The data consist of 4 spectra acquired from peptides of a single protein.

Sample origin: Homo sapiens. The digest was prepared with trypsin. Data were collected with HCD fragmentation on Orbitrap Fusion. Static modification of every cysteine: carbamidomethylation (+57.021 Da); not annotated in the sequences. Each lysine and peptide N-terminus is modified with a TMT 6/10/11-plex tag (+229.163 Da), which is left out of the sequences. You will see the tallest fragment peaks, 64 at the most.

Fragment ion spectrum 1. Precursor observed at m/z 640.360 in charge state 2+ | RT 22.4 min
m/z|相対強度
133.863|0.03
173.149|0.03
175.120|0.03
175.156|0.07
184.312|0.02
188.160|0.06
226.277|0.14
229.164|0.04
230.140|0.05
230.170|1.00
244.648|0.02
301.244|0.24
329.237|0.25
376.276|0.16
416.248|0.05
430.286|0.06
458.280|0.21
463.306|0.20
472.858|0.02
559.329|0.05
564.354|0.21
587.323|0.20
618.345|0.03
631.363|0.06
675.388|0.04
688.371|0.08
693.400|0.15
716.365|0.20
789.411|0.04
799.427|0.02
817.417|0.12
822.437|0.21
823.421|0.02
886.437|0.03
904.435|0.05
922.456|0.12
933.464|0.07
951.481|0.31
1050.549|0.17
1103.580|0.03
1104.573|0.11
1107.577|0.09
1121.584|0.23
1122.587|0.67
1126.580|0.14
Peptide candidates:
1) VEEETSK (0.99)
Fragment ions: 376.28 y1+; 463.31 y2+; 564.35 y3+; 693.40 y4+; 822.44 y5+; 951.48 y6+; 329.24 b1+; 458.28 b2+; 587.32 b3+; 716.37 b4+; 817.42 b5+; 904.44 b6+; 675.39 y4-H2O+; 933.46 y6-H2O+; 886.44 b6-H2O+; 301.24 a1+; 430.29 a2+; 559.33 a3+; 688.37 a4+; 631.36 p-H2O++; 230.17 tag ion

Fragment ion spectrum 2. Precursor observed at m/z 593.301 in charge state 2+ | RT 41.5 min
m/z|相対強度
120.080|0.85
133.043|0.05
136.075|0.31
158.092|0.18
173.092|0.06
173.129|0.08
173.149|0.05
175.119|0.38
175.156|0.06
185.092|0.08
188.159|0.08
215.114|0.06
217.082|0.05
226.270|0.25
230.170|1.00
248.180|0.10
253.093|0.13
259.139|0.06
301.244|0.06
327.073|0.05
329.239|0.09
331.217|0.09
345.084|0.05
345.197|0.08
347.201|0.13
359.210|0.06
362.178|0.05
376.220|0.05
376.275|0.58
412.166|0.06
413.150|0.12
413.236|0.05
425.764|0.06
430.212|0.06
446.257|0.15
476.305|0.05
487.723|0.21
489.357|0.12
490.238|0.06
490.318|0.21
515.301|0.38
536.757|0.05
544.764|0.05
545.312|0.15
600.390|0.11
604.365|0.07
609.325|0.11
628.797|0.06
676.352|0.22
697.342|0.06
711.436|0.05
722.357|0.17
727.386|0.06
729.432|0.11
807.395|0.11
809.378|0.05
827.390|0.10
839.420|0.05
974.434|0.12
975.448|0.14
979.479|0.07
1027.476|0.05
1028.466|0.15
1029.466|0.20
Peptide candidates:
1) ESVMMFGR (0.95)
Fragment ions: 175.12 y1+; 827.39 y7+; 359.21 b1+; 545.31 b3+; 676.35 b4+; 807.40 b5+; 158.09 y1-NH3+; 215.11 y2-NH3+; 362.18 y3-NH3+; 809.38 y7-H2O+; 331.22 a1+; 120.08 F immonium; 230.17 tag ion

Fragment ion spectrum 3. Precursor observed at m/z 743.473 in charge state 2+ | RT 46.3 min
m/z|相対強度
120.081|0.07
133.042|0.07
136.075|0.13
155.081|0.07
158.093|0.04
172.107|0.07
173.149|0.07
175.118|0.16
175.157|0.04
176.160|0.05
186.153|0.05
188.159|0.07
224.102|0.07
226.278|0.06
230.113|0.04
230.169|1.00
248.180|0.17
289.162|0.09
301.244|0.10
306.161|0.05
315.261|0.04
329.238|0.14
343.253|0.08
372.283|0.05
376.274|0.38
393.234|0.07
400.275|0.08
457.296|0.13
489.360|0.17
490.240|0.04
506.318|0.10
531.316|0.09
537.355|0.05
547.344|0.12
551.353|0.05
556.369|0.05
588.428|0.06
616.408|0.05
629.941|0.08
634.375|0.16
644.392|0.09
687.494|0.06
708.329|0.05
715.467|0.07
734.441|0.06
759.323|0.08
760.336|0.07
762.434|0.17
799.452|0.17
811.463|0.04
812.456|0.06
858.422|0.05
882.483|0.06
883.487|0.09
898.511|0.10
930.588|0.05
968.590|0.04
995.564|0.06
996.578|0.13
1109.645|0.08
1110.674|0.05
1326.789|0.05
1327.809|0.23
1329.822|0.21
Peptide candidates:
1) VQVQDVVLK (0.99)
Fragment ions: 376.27 y1+; 489.36 y2+; 588.43 y3+; 687.49 y4+; 930.59 y6+; 329.24 b1+; 457.30 b2+; 556.37 b3+; 799.45 b5+; 898.51 b6+; 1110.67 b8+; 506.32 y7-H2O++; 301.24 a1+; 230.17 tag ion

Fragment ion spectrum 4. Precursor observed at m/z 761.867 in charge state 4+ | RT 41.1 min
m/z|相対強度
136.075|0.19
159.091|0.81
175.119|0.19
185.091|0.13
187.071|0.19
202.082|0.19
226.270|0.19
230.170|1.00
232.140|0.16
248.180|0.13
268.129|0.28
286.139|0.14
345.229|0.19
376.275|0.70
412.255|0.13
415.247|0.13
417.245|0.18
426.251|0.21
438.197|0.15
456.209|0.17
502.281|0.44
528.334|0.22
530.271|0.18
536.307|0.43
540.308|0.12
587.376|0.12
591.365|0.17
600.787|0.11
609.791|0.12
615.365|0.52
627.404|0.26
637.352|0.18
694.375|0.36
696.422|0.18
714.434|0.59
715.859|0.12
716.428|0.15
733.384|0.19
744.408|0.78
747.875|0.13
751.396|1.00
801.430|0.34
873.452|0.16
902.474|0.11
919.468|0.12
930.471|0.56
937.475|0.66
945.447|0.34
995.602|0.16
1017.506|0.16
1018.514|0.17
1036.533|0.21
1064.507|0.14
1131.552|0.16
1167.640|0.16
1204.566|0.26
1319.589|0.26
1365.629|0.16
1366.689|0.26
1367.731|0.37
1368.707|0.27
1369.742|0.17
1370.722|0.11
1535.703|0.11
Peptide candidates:
1) ASNLEGESNSSETPSTSTVWGGTCK (0.99)
Fragment ions: 376.28 y1+; 536.31 y2+; 637.35 y3+; 694.38 y4+; 751.40 y5+; 937.48 y6+; 502.28 b3+; 615.37 b4+; 744.41 b5+; 801.43 b6+; 930.47 b7+; 1017.51 b8+; 1131.55 b9+; 1535.70 b13+; 733.38 y5-H2O+; 919.47 y6-H2O+; 902.47 a7+; 185.09 internal PS; 187.07 internal EG; 202.08 internal SN; 268.13 internal TPS-H2O; 286.14 internal TPS; 159.09 W immonium; 230.17 tag ion; 1018.51 b8+ M+1

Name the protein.
S1 RNA-binding domain-containing protein 1 (SRBD1, Q8N5C6).

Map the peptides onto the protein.
VQVQDVVLK (10-18), VEEETSK (135-141), ASNLEGESNSSETPSTSTVWGGTCK (142-166), ESVMMFGR (516-523).

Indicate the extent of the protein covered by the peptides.
A total of 49 of 995 residues (5%).